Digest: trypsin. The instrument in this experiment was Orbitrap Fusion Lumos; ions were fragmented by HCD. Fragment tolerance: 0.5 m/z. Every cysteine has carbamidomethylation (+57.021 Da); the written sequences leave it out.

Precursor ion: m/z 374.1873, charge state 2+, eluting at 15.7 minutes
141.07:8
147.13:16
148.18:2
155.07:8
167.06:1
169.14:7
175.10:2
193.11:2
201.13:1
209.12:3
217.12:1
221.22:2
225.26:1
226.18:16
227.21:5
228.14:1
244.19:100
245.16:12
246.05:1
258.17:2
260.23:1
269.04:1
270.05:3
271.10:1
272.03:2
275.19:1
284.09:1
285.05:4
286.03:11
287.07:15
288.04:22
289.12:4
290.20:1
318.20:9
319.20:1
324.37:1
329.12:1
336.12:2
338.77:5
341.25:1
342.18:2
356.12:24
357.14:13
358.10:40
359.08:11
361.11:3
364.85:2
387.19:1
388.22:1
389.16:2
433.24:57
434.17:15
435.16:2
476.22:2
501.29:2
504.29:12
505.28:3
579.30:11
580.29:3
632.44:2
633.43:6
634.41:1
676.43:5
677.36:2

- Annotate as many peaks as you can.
  141.07 [a2], 147.13 [y1], 169.14 [b2], 209.12 [b3-NH3], 226.18 [b3], 244.19 [y2], 338.77 [y6²⁺], 504.29 [b5], 579.30 [y5], 580.29 [y5 13C], 676.43 [y6], 677.36 [y6 13C]

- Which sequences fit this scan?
  APGYDPK
Reliability: 99%
Not ruled out: none

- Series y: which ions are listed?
  y1, y2, y5 and y6.

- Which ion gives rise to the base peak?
  m/z 244.19 is due to y2, that is, the last 2 residues (PK), charge 1+.

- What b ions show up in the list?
  b2, b3 and b5.

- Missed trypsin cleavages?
  None present.